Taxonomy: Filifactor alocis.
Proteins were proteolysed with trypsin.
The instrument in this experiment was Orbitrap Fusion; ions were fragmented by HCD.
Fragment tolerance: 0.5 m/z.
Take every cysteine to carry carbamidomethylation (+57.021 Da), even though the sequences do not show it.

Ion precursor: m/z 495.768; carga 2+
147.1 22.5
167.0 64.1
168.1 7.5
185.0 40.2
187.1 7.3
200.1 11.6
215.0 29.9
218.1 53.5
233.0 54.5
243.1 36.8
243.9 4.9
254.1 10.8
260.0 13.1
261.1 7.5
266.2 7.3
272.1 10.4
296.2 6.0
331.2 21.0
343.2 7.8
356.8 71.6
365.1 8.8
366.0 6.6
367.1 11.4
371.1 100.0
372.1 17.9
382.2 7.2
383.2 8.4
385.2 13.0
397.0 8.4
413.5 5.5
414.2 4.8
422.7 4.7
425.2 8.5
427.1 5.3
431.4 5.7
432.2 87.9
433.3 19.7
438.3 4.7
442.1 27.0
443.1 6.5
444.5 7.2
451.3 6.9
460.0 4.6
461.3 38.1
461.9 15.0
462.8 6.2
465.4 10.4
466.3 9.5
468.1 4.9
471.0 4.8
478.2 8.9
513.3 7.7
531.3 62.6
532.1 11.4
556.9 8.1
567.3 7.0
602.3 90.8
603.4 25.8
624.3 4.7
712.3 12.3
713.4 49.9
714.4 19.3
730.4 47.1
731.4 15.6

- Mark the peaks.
  147.1 y(1); 200.1 y(2)-H2O; 218.1 y(2); 233.0 a(2); 243.1 b(2)-H2O; 261.1 b(2); 266.2 y(5)^2; 331.2 y(3); 371.1 b(3)-H2O; 414.2 y(4)-H2O; 432.2 y(4); 433.3 y(4) M+1; 442.1 b(4)-H2O; 513.3 y(5)-H2O; 531.3 y(5); 532.1 y(5) M+1; 602.3 y(6); 603.4 y(6) M+1; 730.4 y(7); 731.4 y(7) M+1

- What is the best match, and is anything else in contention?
  EMQAVTIAK
Confidence in the match: 99%

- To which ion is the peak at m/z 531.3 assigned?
  The peak at m/z 531.3 is y(5): the last 5 residues (VTIAK), charge 1+.